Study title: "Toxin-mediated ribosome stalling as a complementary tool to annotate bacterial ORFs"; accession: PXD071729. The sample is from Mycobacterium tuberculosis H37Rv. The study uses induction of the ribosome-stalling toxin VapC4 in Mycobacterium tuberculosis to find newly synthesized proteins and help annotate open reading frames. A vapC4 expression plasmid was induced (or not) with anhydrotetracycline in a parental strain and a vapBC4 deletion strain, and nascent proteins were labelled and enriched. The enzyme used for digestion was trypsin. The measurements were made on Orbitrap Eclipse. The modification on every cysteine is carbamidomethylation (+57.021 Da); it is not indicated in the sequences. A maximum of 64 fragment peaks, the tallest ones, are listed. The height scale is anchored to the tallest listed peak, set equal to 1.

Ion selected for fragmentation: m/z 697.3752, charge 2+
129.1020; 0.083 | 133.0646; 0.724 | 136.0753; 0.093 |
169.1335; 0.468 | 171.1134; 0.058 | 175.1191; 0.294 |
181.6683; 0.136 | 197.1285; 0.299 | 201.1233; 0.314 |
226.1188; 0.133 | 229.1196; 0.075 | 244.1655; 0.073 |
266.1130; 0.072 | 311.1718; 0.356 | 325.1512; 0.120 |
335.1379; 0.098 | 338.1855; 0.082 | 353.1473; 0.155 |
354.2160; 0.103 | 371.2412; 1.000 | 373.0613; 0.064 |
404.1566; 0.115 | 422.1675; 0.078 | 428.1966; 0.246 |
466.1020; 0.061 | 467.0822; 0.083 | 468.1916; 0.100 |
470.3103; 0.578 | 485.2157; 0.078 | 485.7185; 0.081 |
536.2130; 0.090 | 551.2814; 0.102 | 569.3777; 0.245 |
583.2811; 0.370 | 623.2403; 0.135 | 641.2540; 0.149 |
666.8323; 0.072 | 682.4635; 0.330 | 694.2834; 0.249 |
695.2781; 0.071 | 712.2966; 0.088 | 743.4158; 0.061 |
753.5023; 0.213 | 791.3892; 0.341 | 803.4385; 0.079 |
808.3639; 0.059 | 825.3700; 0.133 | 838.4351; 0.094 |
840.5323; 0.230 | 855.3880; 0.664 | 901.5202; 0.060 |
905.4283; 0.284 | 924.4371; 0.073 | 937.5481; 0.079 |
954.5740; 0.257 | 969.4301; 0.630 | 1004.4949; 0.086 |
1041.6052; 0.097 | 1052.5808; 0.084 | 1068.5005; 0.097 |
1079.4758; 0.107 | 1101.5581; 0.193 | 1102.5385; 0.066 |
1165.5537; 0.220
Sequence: [-17.0265]-QGPSSNSALVVPVR
Conf.: 99%
PTMs: cyclisation to pyroglutamate on the N-terminus; Formula: C60H100N18O20; Share of listed intensity explained: 39%; Bonds covered: 10 of 13; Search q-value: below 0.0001; Protein match: Phenolphthiocerol/phthiocerol polyketide synthase subunit C (ppsC, P96202); Residues: 1152-1165; Organism: Mycobacterium tuberculosis; Order not shown by the fragments: Q1-P3, P12-V13
Marked peaks: 175.1191: y1, 266.1130: b3, 325.1512: a4, 335.1379: b4-18, 353.1473: b4, 354.2160: y3-17, 371.2412: y3, 422.1675: b5-18, 470.3103: y4, 536.2130: b6-18, 569.3777: y5, 623.2403: b7-18, 641.2540: b7, 682.4635: y6, 694.2834: b8-18, 712.2966: b8, 753.5023: y7, 825.3700: b9, 840.5323: y8, 924.4371: b10, 937.5481: y9-17, 954.5740: y9, 1041.6052: y10